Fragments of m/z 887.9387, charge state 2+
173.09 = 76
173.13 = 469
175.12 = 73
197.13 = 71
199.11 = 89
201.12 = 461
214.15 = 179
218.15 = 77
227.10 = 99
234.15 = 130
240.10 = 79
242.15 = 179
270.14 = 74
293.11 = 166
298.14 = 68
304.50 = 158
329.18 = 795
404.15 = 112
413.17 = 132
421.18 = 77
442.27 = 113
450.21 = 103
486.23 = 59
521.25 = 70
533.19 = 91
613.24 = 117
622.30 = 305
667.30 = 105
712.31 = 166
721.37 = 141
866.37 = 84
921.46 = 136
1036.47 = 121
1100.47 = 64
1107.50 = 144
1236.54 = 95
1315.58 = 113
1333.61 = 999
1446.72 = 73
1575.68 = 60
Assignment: SLQLPEADAEVTASESK
Match probability: 0.99
Formula: C74H123N19O31; Intensity explained: 79%; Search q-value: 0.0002; Protein: Protein AHNAK2 (AHNAK2, Q8IVF2); Taxon: Homo sapiens; Precursor neutral mass: 1773.863 Da; Specificity: one end was not made by the enzyme; Residues whose order the peaks leave open: S1-L2, A9-E10, S14-E15, S16-K17
What each peak is: [(234.15, "y2"), (450.21, "y4"), (521.25, "y5"), (622.30, "y6"), (721.37, "y7"), (921.46, "y9"), (1036.47, "y10"), (1107.50, "y11"), (1236.54, "y12"), (1333.61, "y13"), (667.30, "y13²⁺"), (1446.72, "y14"), (201.12, "b2"), (329.18, "b3"), (442.27, "b4"), (1315.58, "y13-H2O"), (173.13, "a2"), (173.09, "int TA"), (199.11, "int PE-CO"), (214.15, "int LQ-CO"), (227.10, "int PE"), (242.15, "int LQ"), (298.14, "int PEA"), (413.17, "int PEAD"), (613.24, "int PEADAE")]

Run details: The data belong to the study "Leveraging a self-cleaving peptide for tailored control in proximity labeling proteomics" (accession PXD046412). The sample was taken from Homo sapiens. Proteins were cut into peptides with trypsin. The instrument was Q Exactive HF. Fragment m/z values are singly charged equivalents where a charge could be assigned, and as recorded otherwise.